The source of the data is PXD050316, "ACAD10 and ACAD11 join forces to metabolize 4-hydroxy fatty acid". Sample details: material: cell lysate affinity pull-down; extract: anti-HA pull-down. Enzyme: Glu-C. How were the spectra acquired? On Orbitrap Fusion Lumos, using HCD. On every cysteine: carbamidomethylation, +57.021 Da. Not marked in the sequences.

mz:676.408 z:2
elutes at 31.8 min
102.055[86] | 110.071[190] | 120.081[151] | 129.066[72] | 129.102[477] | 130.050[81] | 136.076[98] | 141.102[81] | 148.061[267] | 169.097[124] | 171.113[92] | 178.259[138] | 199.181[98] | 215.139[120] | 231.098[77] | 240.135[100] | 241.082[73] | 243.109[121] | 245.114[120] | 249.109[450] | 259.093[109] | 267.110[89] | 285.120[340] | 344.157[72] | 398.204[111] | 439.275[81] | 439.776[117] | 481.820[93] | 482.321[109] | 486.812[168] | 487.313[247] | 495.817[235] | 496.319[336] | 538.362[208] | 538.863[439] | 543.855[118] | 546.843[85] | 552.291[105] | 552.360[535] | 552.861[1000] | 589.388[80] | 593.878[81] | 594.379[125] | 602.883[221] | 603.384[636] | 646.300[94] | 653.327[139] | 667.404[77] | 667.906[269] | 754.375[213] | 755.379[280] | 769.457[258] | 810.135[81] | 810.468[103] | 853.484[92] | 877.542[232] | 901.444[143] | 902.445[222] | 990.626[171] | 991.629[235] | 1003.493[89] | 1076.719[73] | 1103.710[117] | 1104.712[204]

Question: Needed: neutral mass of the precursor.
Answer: (m/z − 1.00728) × 2 = 1350.801 Da.

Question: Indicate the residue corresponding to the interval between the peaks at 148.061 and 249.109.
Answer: Taking the difference yields 101.048, in agreement with threonine (T), residue mass 101.048.

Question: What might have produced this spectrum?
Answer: VAFRKFKLITE
Probability correct: 99%

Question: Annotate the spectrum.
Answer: 552.360 b9++, 249.109 y2, 148.061 y1, 495.817 b8++, 877.542 b7, 602.883 b10++, 990.626 b8, 486.812 b8-H2O++, 120.081 imm(F), 1103.710 b9, 439.776 y7++, 171.113 b2, 102.055 imm(E), 439.275 b7++, 593.878 b10-H2O++, 130.050 y1-H2O, 667.404 parent-H2O++, 231.098 y2-H2O

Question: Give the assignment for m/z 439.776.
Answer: At m/z 439.776: y7++, corresponding to the last 7 residues (KFKLITE), charge 2+.